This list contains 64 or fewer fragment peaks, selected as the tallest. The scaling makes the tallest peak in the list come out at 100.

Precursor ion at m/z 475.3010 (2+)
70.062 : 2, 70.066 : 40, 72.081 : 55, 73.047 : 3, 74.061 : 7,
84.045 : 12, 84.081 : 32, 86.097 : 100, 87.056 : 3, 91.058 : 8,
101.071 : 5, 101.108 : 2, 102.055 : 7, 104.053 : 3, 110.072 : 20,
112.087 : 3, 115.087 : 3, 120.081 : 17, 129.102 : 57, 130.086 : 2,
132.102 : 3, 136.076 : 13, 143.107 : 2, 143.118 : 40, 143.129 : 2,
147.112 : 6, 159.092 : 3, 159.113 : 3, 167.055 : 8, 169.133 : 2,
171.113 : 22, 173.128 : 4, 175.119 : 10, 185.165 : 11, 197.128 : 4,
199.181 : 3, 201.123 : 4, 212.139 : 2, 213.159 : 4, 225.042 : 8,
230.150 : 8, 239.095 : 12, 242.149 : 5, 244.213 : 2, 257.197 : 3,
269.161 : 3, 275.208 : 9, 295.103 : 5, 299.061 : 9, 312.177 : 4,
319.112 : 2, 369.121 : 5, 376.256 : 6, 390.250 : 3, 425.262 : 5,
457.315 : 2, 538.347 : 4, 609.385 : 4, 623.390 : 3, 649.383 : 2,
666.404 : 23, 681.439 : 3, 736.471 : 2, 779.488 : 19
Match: GLLGARLLH (leaning) or AVLQRLIH (doubtful)
More than one sequence is compatible with the scan.
Measured neutral mass: 948.587 Da
Labelled peaks for the leading candidate: immonium L/I at 86.097, immonium H at 110.072, immonium R-NH3 at 112.087, a2+ at 143.118, b2+ at 171.113, int. LGA at 242.149, y2+ at 269.161, y7++ at 390.250, y4+ at 538.347, y5+ at 609.385, y6-NH3+ at 649.383, y6+ at 666.404, b7+ at 681.439, y7+ at 779.488

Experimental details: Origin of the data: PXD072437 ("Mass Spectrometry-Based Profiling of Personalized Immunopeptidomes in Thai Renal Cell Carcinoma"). The sample was obtained from Homo sapiens. Tissue pulverised and lysed; HLA class I complexes immunopurified with W6/32 antibody on Protein G; peptides eluted in 10% acetic acid; offline RP-HPLC into 11 pooled fractions; nano LC-MS/MS on Q Exactive, label-free. Sample details: material: kidney tumour tissue; clinical group: renal cell carcinoma; extract: HLA class I immunopeptides (W6/32 immunoprecipitation); fraction: 5. These are peptides measured without any protease digest. The data come from Q Exactive HF.